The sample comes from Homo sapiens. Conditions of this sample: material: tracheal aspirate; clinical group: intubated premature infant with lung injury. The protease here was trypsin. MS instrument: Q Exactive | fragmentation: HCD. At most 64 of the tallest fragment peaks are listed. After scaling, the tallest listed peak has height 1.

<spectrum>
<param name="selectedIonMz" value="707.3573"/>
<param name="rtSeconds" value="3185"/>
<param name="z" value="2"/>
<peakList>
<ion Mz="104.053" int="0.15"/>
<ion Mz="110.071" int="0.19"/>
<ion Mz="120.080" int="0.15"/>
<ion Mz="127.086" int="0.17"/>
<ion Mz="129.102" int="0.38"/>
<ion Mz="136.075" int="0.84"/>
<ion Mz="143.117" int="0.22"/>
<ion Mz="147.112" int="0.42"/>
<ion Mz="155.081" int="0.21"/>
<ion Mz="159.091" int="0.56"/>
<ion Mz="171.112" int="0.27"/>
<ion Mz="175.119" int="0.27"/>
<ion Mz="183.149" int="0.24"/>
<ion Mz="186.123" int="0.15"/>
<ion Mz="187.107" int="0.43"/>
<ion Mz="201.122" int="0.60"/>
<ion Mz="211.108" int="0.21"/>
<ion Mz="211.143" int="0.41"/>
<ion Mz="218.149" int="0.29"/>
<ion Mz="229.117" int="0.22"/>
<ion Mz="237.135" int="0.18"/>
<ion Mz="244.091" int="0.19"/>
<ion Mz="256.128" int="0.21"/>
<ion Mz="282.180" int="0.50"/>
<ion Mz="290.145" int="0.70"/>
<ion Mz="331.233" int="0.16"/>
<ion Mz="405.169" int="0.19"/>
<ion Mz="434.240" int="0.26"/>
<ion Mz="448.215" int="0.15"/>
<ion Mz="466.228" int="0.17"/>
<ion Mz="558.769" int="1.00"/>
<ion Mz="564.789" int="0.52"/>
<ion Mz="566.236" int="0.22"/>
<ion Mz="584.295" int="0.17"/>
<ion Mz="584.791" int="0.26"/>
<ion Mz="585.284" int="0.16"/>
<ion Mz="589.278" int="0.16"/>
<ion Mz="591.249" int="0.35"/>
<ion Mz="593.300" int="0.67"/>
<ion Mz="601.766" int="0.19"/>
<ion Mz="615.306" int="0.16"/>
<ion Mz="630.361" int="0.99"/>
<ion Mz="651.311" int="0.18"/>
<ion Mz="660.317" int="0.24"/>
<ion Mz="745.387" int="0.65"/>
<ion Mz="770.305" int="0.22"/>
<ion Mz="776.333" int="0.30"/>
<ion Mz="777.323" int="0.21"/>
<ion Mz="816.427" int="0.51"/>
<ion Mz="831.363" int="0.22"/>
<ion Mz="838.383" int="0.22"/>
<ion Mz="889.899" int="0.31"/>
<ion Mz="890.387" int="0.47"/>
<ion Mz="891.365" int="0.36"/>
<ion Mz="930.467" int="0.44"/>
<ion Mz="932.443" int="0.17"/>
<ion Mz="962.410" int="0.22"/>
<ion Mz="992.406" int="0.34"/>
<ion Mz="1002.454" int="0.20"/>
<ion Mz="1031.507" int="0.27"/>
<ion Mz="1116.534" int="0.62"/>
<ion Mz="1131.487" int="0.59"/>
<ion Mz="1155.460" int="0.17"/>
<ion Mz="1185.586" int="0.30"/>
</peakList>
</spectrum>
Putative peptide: EVGPTNADPVCLAK - confident, 99%
Chemical formula: C60H100N16O21S
Calculated monoisotopic mass: 1412.6970 Da
Mass error: +2.2 ppm
Matched intensity: 37%
Bond coverage: 11 of 13
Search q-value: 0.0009
Neutral mass: 1412.700 Da
Matched peaks:
- 630.361: y6
- 593.300: y12^2+
- 745.387: y7
- 201.122: a2
- 564.789: y11^2+
- 816.427: y8
- 930.467: y9
- 147.112: y1
- 129.102: y1-H2O
- 1185.586: y12
- 218.149: y2
- 1031.507: y10
- 434.240: y4
- 584.791: y12-NH3^2+
- 229.117: b2
- 256.128: int. GPT
- 211.108: b2-H2O
- 651.311: b7-H2O
- 584.295: y12-H2O^2+
- 466.228: b5-H2O
- 331.233: y3